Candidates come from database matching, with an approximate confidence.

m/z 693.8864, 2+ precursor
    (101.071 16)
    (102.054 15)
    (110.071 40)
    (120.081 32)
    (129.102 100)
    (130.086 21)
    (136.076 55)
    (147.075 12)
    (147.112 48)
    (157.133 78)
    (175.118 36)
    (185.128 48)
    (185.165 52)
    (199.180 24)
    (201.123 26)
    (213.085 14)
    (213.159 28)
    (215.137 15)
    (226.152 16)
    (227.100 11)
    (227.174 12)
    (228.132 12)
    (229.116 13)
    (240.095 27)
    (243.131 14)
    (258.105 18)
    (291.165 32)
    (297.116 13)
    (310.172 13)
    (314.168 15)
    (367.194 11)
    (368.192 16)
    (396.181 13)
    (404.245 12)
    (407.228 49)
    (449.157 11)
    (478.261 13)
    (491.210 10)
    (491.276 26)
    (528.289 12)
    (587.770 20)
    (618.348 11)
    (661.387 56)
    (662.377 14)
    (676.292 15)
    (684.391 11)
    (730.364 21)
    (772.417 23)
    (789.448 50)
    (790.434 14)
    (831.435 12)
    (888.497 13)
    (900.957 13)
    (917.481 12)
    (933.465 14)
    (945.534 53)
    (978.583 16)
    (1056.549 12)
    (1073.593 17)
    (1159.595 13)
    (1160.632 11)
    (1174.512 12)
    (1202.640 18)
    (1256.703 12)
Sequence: AIEQGVQGLSIGSK
Estimated probability: 99%
PTMs: none; Calculated monoisotopic mass: 1385.7514 Da; Explained intensity: 43%; Observed mass: 1385.758 Da; Residues whose order the peaks leave open: A1-I2, G5-V6, G8-L9, G12-S13
What each peak is:
| m/z | ion |
|---|---|
| 101.071 | immonium Q |
| 102.054 | immonium E |
| 129.102 | y1-H2O |
| 130.086 | y1-NH3 |
| 147.112 | y1 |
| 157.133 | a2 |
| 185.128 | b2 |
| 291.165 | y3 |
| 314.168 | b3 |
| 404.245 | y4 |
| 491.276 | y5 |
| 528.289 | y11-H2O 2+ |
| 661.387 | y7 |
| 772.417 | y8-NH3 |
| 789.448 | y8 |
| 945.534 | y10 |
| 1073.593 | y11 |
| 1202.640 | y12 |

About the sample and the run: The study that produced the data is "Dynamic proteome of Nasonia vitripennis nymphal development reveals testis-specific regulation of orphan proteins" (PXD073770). In terms of species, the sample is from Nasonia vitripennis. Proteins were subjected to digestion with trypsin. Note that the instrument was Q Exactive HF.